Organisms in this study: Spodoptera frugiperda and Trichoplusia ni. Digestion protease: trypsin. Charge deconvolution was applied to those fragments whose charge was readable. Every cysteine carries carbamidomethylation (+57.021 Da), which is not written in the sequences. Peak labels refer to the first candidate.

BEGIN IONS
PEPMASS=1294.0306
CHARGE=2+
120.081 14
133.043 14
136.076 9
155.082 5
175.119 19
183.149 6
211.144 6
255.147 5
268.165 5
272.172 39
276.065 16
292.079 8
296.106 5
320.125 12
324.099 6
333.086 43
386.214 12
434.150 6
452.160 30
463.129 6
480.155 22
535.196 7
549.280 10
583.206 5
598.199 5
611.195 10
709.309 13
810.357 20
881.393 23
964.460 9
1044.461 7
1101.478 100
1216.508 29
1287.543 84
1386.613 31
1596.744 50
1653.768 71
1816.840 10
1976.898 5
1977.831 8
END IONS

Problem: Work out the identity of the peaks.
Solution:
120.081	immonium F
133.043	a1
136.076	immonium Y
155.082	internal GP
175.119	y1
183.149	internal PL-CO
211.144	internal PL
255.147	y2-NH3
268.165	internal GPL
272.172	y2
276.065	b2
292.079	internal MC
296.106	internal CY-CO
320.125	internal DGF
324.099	internal CY
333.086	b3
386.214	y3
452.160	a4
480.155	b4
535.196	internal CYNP
549.280	y4
611.195	b5
709.309	y5
810.357	y6
881.393	y7
1044.461	y8
1101.478	y9
1216.508	y10
1287.543	y11
1386.613	y12
1596.744	y14
1653.768	y15
1816.840	y16

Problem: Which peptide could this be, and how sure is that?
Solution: CDGFMCYGPLVADGYATCYNPR (99%)

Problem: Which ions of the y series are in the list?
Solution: y1, y2, y3, y4, y5, y6, y7, y8, y9, y10, y11, y12, y14, y15 and y16.